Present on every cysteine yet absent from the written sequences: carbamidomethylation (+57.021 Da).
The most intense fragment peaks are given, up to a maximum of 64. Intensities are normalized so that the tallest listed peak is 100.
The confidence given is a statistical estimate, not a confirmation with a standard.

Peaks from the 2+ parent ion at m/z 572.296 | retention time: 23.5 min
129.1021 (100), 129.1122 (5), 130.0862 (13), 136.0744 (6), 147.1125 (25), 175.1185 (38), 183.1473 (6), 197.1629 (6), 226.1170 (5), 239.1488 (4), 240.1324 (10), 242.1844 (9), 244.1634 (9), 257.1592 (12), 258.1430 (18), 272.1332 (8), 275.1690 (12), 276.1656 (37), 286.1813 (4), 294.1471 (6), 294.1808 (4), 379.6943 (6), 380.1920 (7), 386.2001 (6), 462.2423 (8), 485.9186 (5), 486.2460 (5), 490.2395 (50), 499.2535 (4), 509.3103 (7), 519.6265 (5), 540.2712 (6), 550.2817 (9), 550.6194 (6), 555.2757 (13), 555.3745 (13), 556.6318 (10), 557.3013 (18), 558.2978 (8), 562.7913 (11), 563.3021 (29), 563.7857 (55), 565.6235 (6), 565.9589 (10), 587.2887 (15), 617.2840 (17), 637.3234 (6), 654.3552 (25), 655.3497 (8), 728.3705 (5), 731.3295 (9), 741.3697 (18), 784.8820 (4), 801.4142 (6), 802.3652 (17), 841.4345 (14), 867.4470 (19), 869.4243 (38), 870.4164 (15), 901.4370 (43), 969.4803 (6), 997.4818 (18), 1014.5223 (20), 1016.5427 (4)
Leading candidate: RDFAPPGQQK
Conf.: very strong, 99%
Modifications: none
Calculated mass: 1142.5833 Da
Matched intensity: 55%
Backbone bonds with an ion: 6 of 9
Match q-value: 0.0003
From protein: Voltage-gated monoatomic cation channel TMEM109 (TMEM109, Q9BVC6)
Taxon: Homo sapiens
Assignments:
129.1021: y1-H2O
563.7857: p-NH3^2
490.2395: b4
869.4243: b8
563.3021: p-H2O^2
147.1125: y1
654.3552: y6
258.1430: y2-NH3
997.4818: b9
741.3697: b7
557.3013: y5
587.2887: b5
841.4345: a8
130.0862: y1-NH3
275.1690: y2
257.1592: y2-H2O
462.2423: a4
272.1332: b2
380.1920: int(PPGQ)
637.3234: y6-NH3
969.4803: y9-H2O
386.2001: y3-NH3
540.2712: y5-NH3
294.1471: b5^2
129.1122: a1
499.2535: b9^2
Probable second peptide in the scan: KIVANPEDTR (2+), giving y1 175.1185, b2 242.1844, y2 276.1656, y5 617.2840, y6 731.3295, y7 802.3652, y8 901.4370, y9 1014.5223

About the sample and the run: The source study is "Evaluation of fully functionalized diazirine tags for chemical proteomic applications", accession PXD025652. The sample is from Homo sapiens. Digested with trypsin. How were the spectra acquired? On Orbitrap Fusion Lumos, using HCD.